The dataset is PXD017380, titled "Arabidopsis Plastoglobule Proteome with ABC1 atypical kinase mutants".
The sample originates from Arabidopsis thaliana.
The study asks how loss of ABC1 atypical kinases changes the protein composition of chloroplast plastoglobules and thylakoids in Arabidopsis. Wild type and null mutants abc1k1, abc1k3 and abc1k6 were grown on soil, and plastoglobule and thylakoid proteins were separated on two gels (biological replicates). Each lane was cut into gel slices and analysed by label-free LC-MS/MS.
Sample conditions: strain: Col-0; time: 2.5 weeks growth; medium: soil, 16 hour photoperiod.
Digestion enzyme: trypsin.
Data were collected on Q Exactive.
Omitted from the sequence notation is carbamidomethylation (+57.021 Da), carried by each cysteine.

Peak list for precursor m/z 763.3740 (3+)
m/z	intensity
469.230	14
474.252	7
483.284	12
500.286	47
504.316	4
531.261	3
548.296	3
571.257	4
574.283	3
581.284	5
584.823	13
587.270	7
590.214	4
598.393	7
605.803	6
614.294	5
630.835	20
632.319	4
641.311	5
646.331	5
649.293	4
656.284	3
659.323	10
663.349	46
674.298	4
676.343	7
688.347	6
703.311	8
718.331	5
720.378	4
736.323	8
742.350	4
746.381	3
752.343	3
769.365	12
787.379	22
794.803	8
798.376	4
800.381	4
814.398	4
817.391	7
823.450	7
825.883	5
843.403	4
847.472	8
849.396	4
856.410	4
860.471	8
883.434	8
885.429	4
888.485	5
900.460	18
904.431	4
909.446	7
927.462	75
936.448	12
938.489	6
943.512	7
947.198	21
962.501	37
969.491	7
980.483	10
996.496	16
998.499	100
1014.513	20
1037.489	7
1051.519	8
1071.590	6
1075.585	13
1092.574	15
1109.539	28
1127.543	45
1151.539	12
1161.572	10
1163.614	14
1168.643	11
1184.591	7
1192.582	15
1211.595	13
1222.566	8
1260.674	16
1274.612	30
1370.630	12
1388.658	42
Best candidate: LSCLGQQINFEAYTYPVER [99%]
Modified residues: only the fixed ones; Calculated monoisotopic mass: 2287.0943 Da; Backbone bonds with an ion: 10 of 18; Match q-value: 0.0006; Order not fixed by the main ion series: L1-G5, Y13-T14, P16-R19
Identified fragments: y4 at 500.286, b5 at 531.261, b6-H2O at 641.311, y5-NH3 at 646.331, b6 at 659.323, y5 at 663.349, y6-H2O at 746.381, b7-H2O at 769.365, b7 at 787.379, b8-NH3 at 883.434, b8 at 900.460, y7-H2O at 909.446, y7 at 927.462, y8-H2O at 980.483, b9-H2O at 996.496, y8 at 998.499, b9 at 1014.513, y9-H2O at 1109.539, y9 at 1127.543, b10 at 1161.572, y10 at 1274.612, y11-H2O at 1370.630, y11 at 1388.658